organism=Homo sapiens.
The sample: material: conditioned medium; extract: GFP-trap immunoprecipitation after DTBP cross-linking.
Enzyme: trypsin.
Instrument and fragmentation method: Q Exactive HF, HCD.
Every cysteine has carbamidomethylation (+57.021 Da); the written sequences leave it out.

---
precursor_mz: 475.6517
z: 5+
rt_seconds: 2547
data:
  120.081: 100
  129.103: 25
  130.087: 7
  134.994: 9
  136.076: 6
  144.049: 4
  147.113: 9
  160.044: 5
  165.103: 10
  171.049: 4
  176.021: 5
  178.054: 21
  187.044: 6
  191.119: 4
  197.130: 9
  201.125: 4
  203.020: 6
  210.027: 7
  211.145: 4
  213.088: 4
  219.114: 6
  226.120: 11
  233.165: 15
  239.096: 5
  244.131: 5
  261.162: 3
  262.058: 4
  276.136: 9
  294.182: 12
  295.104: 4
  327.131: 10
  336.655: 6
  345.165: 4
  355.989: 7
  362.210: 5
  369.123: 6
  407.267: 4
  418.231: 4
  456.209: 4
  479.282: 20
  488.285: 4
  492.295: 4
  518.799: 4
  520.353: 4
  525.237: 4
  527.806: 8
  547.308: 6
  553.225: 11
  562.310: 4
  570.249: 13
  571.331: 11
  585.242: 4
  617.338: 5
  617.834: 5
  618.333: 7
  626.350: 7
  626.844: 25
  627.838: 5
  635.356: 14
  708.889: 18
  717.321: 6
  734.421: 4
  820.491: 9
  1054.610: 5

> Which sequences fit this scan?
DKPDNFQLFQSPHGKDLLFK [99%]

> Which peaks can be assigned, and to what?
- F immonium, 120.081
- y(1)-H2O, 129.103
- y(1)-NH3, 130.087
- y(1), 147.113
- internal PD, 213.088
- b(2)-H2O, 226.120
- internal LF-CO, 233.165
- b(2), 244.131
- internal LF, 261.162
- internal FQ, 276.136
- y(2), 294.182
- internal PDN, 327.131
- y(3), 407.267
- b(4), 456.209
- y(8)++, 479.282
- y(9)-H2O++, 518.799
- y(4), 520.353
- y(9)++, 527.806
- b(5)-NH3, 553.225
- y(10)-H2O++, 562.310
- b(5), 570.249
- y(10)++, 571.331
- y(11)-H2O++, 626.350
- y(11)-NH3++, 626.844
- y(11)++, 635.356
- y(12)++, 708.889
- b(6), 717.321
- y(7), 820.491
- y(9), 1054.610

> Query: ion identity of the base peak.
It is F immonium at m/z 120.081: the immonium ion of phenylalanine.

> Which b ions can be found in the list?
b2, b4, b5 and b6.

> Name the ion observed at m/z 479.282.
It is y(8)++ at m/z 479.282: the last 8 residues (HGKDLLFK), charge 2+.